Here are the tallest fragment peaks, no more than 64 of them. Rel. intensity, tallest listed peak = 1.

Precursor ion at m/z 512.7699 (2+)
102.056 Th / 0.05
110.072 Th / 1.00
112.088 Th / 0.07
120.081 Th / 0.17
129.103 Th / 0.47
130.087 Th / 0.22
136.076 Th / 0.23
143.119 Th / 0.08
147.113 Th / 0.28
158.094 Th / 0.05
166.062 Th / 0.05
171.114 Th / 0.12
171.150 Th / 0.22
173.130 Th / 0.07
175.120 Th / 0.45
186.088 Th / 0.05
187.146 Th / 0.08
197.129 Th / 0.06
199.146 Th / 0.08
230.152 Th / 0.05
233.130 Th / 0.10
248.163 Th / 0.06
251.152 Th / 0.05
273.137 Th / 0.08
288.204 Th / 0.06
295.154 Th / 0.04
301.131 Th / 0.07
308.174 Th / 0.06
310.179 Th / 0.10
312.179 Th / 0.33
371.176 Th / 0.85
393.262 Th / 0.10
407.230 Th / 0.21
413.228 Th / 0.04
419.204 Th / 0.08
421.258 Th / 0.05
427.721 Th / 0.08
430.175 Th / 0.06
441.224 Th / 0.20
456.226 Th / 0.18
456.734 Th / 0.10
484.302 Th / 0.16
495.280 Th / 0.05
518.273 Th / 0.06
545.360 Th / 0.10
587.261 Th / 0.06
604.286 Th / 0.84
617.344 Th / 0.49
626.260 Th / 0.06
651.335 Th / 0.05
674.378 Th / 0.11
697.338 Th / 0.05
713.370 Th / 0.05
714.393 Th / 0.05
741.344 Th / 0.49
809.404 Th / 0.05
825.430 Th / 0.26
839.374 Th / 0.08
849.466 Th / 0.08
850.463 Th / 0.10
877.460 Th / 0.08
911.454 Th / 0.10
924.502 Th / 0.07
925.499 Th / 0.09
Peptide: LGIHYEHR 99%
Modifications: none
Chemical formula: C46H69N15O12
Intensity explained: 57%
Cleavages seen: 7 of 7
From protein: Isocitrate dehydrogenase [NADP], mitochondrial (IDP1, P21954)
Organism: Saccharomyces cerevisiae
Observed mass: 1023.525 Da
Cleavage: one end was not made by the enzyme
Order taken from the database: none
Fragment ions:
mz,ion
102.056,imm. E
110.072,imm. H
112.088,imm. R-NH3
136.076,imm. Y
143.119,a2
158.094,y1-NH3
171.114,b2
175.120,y1
251.152,int(IH)
273.137,int(HY-CO)
295.154,y2-NH3
301.131,int(HY)
308.174,int(GIH)
312.179,y2
371.176,y5++
393.262,a4
419.204,y6-NH3++
421.258,b4
427.721,y6++
430.175,int(HYE)
441.224,y3
456.226,y7++
587.261,y4-NH3
604.286,y4
713.370,b6
741.344,y5
911.454,y7

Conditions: The biological source of the sample is Saccharomyces cerevisiae. Experimental condition: material: mitochondria; genotype: fmp40 deletion; method: Orbitrap Exploris 480, DDA positive mode. For digestion, trypsin was used. Fragmentation was done with HCD.